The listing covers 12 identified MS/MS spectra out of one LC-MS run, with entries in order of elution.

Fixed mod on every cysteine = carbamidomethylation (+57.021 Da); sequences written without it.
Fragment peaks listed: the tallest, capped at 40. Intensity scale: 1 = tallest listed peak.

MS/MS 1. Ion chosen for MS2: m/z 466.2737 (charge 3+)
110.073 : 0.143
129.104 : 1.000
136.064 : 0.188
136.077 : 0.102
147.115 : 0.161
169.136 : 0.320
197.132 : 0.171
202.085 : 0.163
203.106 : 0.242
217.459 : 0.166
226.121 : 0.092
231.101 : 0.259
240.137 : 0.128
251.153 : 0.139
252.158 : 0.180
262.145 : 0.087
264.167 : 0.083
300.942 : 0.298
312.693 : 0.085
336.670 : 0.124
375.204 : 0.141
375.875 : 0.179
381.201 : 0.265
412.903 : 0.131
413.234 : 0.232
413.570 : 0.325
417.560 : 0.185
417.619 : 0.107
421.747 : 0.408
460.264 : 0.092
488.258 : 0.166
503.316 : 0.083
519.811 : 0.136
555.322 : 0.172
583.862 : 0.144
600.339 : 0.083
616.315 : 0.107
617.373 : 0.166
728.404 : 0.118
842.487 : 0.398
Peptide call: TEKPVPQNLKDK [high, 99%]
Chemical formula: C61H105N17O20
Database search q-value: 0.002
Assigned peaks: 129.104 = y1-18 | 147.115 = y1 | 203.106 = a2 | 231.101 = b2 | 262.145 = y2 | 413.234 = y7-17(2+) | 421.747 = y7(2+) | 460.264 = p-18(3+) | 519.811 = y9(2+) | 555.322 = b5 | 583.862 = y10(2+) | 600.339 = y5-17 | 617.373 = y5 | 728.404 = y6-17 | 842.487 = y7

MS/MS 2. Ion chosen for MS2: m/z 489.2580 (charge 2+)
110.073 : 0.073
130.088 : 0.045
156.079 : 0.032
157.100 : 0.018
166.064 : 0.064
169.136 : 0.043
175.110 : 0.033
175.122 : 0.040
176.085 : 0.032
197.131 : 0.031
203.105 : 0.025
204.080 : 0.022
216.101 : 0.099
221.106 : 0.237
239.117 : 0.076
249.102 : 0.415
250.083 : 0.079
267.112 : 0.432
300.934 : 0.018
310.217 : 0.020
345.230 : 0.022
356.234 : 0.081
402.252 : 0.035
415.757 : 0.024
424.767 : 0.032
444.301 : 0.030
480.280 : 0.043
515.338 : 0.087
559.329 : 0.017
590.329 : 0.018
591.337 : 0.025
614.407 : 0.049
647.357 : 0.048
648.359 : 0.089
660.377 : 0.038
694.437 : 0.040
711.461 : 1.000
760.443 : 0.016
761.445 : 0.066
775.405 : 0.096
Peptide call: TTDTDVGLR [fairly high, 90%]
Chemical formula: C39H68N12O17
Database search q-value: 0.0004
Assigned peaks: 175.110 = a2 | 175.122 = y1 | 203.105 = b2 | 345.230 = y3 | 444.301 = y4 | 559.329 = y5 | 660.377 = y6 | 775.405 = y7
Likely co-fragmented peptide: EHPVLLNR, 2+, precursor 489.29. Ions: 267.112 = b2 | 402.252 = y3 | 515.338 = y4 | 614.407 = y5 | 711.461 = y6

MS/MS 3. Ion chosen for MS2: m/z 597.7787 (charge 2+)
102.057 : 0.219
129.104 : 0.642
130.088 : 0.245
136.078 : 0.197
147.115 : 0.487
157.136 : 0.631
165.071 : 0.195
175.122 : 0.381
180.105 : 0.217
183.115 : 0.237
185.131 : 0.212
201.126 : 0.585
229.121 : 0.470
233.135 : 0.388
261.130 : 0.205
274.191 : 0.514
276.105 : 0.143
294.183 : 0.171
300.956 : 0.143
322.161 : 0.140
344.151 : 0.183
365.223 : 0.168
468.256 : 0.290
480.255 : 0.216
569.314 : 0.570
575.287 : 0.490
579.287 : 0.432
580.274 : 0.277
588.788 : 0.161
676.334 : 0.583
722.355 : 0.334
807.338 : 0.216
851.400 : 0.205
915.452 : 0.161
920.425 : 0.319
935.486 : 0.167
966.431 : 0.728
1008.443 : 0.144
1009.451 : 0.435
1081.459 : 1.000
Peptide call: IDDENQDAFK [high, 99%]
Chemical formula: C50H75N13O21
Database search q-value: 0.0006
Assigned peaks: 102.057 = Imm-E | 129.104 = y1-18 | 130.088 = y1-17 | 147.115 = y1 | 201.126 = a2 | 229.121 = b2 | 294.183 = y2 | 344.151 = b3 | 365.223 = y3 | 480.255 = y4 | 722.355 = y6 | 851.400 = y7 | 966.431 = y8 | 1081.459 = y9

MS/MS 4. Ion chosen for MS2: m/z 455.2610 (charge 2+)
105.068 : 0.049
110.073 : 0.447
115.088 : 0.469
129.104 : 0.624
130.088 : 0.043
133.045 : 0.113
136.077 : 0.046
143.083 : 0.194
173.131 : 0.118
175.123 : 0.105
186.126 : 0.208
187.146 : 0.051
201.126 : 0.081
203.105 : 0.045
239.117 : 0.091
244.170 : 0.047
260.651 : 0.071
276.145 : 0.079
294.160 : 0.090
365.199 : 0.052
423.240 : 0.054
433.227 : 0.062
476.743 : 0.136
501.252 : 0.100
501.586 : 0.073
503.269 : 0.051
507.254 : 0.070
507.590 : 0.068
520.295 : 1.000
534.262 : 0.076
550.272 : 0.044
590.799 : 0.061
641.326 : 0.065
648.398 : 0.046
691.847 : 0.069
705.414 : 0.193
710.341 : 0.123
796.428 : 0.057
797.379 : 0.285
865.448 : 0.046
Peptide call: LSTYGIQK [fairly high, 90%]
Chemical formula: C41H68N10O13
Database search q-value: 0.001
Assigned peaks: 130.088 = y1-17 | 136.077 = Imm-Y | 173.131 = a2 | 201.126 = b2 | 796.428 = y7

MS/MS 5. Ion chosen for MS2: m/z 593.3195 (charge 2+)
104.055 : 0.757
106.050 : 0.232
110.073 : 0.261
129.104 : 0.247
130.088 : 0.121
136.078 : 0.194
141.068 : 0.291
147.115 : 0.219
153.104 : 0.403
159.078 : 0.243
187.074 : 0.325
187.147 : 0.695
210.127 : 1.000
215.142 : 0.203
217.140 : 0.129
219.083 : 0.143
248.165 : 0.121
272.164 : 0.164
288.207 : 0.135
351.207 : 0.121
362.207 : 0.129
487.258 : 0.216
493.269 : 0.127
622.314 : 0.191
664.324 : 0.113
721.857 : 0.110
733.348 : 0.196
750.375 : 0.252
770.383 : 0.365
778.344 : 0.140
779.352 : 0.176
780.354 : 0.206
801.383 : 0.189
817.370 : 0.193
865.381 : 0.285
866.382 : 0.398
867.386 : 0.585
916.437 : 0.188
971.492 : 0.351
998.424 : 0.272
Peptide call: TLGLADQPNEK [high, 99%]
Chemical formula: C50H84N14O19
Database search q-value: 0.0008
Assigned peaks: 129.104 = y1-18 | 130.088 = y1-17 | 147.115 = y1 | 187.147 = a2 | 215.142 = b2 | 272.164 = b3 | 487.258 = y4 | 801.383 = y7 | 971.492 = y9
Likely co-fragmented peptide: SDEKEVEVIQESSTAK, 3+, precursor 593.64. Ions: 493.269 = y5 | 622.314 = y6 | 750.375 = y7 | 817.370 = b7 | 916.437 = b8

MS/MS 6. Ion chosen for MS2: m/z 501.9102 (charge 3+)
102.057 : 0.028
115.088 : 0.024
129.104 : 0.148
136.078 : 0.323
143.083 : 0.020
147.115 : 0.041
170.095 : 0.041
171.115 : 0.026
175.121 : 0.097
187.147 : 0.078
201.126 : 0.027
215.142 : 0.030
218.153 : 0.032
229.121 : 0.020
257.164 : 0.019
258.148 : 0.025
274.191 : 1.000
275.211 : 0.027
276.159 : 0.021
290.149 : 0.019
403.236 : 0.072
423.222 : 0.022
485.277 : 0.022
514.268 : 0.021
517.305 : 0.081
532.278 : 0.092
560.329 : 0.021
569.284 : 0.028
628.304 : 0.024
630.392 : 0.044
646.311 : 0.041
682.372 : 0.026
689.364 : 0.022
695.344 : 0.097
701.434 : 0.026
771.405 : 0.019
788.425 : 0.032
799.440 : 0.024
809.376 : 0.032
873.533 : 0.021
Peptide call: KTVDDSYYELDR [high, 99%]
Chemical formula: C65H98N16O25
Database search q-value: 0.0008
Assigned peaks: 102.057 = Imm-E | 136.078 = Imm-Y | 175.121 = y1 | 290.149 = y2 | 403.236 = y3 | 514.268 = y4-18 | 532.278 = y4 | 628.304 = b6-18 | 646.311 = b6 | 695.344 = y5 | 809.376 = b7

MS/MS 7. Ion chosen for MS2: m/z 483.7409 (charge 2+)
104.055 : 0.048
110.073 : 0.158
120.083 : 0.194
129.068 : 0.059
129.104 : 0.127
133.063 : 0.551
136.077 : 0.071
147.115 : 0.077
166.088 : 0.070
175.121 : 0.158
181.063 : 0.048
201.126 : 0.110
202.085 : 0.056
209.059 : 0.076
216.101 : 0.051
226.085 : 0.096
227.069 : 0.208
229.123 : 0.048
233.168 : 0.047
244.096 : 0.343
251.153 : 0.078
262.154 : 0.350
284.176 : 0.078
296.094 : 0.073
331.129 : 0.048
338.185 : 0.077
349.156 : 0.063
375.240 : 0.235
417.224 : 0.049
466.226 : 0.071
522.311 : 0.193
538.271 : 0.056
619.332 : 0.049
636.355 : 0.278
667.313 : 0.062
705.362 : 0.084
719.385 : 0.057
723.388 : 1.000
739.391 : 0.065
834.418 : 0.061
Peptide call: DQSNFLSR [high, 99%]
Chemical formula: C40H63N13O15
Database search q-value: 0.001
Assigned peaks: 120.083 = Imm-F | 175.121 = y1 | 201.126 = LS internal | 202.085 = SN internal | 216.101 = a2 | 226.085 = b2-18 | 227.069 = b2-17 | 244.096 = b2 | 262.154 = y2 | 331.129 = b3 | 349.156 = SNF internal | 375.240 = y3 | 417.224 = y7-18(2+) | 522.311 = y4 | 619.332 = y5-17 | 636.355 = y5 | 723.388 = y6 | 834.418 = y7-17

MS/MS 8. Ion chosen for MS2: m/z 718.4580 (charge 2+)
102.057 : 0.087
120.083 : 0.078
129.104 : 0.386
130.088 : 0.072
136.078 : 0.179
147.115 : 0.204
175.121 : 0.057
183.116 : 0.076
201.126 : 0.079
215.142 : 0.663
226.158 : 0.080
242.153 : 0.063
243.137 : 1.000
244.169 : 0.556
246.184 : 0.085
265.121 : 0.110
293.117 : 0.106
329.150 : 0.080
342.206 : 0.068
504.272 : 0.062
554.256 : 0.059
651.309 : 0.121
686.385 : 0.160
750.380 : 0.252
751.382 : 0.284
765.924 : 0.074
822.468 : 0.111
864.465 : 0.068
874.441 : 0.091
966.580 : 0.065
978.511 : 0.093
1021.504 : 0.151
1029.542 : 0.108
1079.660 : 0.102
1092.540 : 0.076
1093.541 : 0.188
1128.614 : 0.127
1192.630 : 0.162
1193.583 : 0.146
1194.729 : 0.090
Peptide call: KISAGPGEIILIPK [fairly high, 90%]
Chemical formula: C67H118N16O18
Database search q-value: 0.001
Assigned peaks: 102.057 = Imm-E | 129.104 = y1-18 | 130.088 = y1-17 | 147.115 = y1 | 226.158 = y2-18 | 244.169 = y2 | 966.580 = b10 | 1079.660 = b11 | 1194.729 = y12
Likely co-fragmented peptide: IEVDNIVM(+15.99)EEVK, 2+, precursor 717.37. Ions: 243.137 = b2 | 246.184 = y2 | 342.206 = b3 | 504.272 = y4 | 651.309 = y5 | 750.380 = y6 | 1092.540 = y9

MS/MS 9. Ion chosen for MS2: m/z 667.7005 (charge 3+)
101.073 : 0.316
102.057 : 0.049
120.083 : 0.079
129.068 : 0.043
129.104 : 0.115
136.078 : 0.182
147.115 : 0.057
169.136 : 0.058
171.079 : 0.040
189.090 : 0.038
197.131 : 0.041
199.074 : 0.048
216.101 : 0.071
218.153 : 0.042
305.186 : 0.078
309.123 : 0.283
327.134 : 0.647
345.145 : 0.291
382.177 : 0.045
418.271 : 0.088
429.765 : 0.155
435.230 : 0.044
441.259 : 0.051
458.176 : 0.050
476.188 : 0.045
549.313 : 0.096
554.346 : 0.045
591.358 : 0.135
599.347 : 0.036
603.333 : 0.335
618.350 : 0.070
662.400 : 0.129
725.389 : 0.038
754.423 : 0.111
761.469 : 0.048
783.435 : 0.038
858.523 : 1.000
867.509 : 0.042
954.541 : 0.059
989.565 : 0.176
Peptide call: LKELDPSYTSLYPYLAK [fairly high, 90%]
Chemical formula: C95H145N19O28
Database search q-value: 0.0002
Assigned peaks: 102.057 = Imm-E | 129.104 = y1-18 | 136.078 = Imm-Y | 147.115 = y1 | 218.153 = y2 | 591.358 = y5 | 599.347 = b5 | 754.423 = y6 | 783.435 = b7 | 867.509 = y7 | 954.541 = y8

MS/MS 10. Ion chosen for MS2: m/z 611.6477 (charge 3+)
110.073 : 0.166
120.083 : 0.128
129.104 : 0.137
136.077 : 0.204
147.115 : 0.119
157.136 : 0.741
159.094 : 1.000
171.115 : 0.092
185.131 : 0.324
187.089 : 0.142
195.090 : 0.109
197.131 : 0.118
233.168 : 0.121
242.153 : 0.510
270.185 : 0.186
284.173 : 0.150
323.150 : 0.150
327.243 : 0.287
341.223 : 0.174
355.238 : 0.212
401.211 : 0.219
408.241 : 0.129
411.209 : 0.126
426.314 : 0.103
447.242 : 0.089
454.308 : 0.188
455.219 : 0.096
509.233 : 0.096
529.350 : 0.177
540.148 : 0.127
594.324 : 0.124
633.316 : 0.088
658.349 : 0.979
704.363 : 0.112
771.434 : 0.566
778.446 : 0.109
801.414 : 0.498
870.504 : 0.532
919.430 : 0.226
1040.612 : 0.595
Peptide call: (-17.03)-QLWWGHQIPAWYHK [high, 99%]
Chemical formula: C92H117N23O18
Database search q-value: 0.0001
Assigned peaks: 110.073 = Imm-H | 129.104 = y1-18 | 136.077 = Imm-Y | 147.115 = y1 | 159.094 = Imm-W | 197.131 = a2 | 284.173 = y2 | 323.150 = GHQ internal | 401.211 = y6(2+) | 411.209 = b3 | 447.242 = y3 | 509.233 = WGHQ internal | 633.316 = y4 | 704.363 = y5 | 801.414 = y6 | 919.430 = b7

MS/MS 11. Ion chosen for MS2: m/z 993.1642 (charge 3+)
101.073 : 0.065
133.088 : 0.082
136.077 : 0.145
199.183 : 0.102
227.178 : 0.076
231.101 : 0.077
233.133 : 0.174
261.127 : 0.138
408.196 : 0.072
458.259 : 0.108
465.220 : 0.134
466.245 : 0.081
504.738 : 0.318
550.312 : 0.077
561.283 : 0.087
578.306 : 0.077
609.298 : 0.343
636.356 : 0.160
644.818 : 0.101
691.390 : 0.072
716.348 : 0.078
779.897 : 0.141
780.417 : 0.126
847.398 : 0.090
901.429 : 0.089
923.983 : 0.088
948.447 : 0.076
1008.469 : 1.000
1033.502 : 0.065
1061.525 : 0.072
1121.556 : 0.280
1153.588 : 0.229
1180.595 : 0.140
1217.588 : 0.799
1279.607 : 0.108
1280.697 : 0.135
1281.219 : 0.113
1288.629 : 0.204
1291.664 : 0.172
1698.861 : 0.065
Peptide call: ISKEEMTEILTEATLAPSSVNM(+15.99)QPWR [fairly high, 90%]
Chemical formula: C128H209N33O44S2
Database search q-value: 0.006
Assigned peaks: 101.073 = Imm-Q | 465.220 = y7-17(2+) | 609.298 = y10(2+) | 644.818 = y11(2+) | 779.897 = b14-18(2+) | 847.398 = y6 | 948.447 = b8 | 1033.502 = y8 | 1061.525 = b9 | 1153.588 = y10-64 | 1217.588 = y10 | 1288.629 = y11

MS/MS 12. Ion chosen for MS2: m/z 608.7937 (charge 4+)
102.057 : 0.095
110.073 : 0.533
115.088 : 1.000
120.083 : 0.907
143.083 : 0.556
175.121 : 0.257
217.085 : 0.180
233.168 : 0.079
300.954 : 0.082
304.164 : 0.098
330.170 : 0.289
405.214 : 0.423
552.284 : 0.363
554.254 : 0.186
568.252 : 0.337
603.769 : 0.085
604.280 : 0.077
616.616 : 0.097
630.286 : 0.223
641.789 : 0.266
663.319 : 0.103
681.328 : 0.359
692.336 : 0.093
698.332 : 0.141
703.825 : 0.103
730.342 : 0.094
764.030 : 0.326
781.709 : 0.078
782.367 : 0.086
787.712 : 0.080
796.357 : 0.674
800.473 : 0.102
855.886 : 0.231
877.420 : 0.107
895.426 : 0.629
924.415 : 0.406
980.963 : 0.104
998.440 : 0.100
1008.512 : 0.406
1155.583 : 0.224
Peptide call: AATDLIHCEEHFLVDEFTER [high, 99%]
Chemical formula: C106H158N28O36S
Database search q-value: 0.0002
Assigned peaks: 102.057 = Imm-E | 110.073 = Imm-H | 115.088 = a2 | 120.083 = Imm-F | 143.083 = b2 | 175.121 = y1 | 217.085 = TD internal | 304.164 = y2 | 330.170 = TDL internal | 405.214 = y3 | 552.284 = y4 | 616.616 = y14(3+) | 630.286 = b11-18(2+) | 663.319 = y5-18 | 681.328 = y5 | 703.825 = b12-18(2+) | 730.342 = y17(3+) | 764.030 = y18(3+) | 787.712 = y19(3+) | 796.357 = y6 | 855.886 = y13(2+) | 877.420 = y7-18 | 895.426 = y7 | 924.415 = y14(2+) | 980.963 = y15(2+) | 1008.512 = y8 | 1155.583 = y9

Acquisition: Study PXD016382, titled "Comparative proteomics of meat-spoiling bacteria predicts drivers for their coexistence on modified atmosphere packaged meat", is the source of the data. The sample: material: bacterial cells; medium: meat simulation medium; time: exponential growth phase. Proteins were cut into peptides with trypsin. Mass spectrometer Q Exactive HF-X, fragmentation HCD.